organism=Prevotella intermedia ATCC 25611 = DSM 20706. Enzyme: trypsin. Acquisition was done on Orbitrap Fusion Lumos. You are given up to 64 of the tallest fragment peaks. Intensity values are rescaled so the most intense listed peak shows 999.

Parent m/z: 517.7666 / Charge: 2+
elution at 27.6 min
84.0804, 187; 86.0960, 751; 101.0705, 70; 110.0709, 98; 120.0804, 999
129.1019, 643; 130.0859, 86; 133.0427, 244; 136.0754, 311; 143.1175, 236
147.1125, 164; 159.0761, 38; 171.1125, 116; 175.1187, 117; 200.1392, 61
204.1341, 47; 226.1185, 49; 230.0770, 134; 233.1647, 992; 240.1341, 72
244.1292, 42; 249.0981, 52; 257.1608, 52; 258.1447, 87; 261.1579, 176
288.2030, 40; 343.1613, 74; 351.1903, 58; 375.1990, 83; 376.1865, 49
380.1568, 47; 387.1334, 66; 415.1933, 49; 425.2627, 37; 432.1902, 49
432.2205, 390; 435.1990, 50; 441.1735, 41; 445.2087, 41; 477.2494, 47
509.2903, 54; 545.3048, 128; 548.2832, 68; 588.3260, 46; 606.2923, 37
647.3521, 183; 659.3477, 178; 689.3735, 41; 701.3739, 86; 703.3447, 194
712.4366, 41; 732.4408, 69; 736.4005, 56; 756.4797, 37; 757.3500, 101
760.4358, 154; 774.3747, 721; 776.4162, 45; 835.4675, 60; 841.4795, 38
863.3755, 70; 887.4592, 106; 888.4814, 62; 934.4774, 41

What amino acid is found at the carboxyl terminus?
Residue: lysine (K).

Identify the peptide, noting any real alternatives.
FIDNIGNNK
Estimated confidence: 0.99
Next best: nothing close

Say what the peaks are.
m/z 84.0804: K-NH3 immonium
m/z 86.0960: L/I immonium
m/z 120.0804: F immonium
m/z 129.1019: y1-H2O
m/z 130.0859: y1-NH3
m/z 147.1125: y1
m/z 230.0770: int. DN
m/z 233.1647: a2
m/z 244.1292: y2-NH3
m/z 261.1579: b2
m/z 343.1613: int. IDN
m/z 375.1990: y3
m/z 376.1865: b3
m/z 415.1933: y4-NH3
m/z 432.2205: y4
m/z 545.3048: y5
m/z 659.3477: y6
m/z 757.3500: b7-NH3
m/z 774.3747: b7
m/z 887.4592: y8
Further peaks fit a co-eluting peptide: LGEVKPGNGDYGTSTYHIR (4+, m/z 516.76): b2 171.1125, y1 175.1187, y2 288.2030, y3 425.2627, y4 588.3260, y5 689.3735, y8 934.4774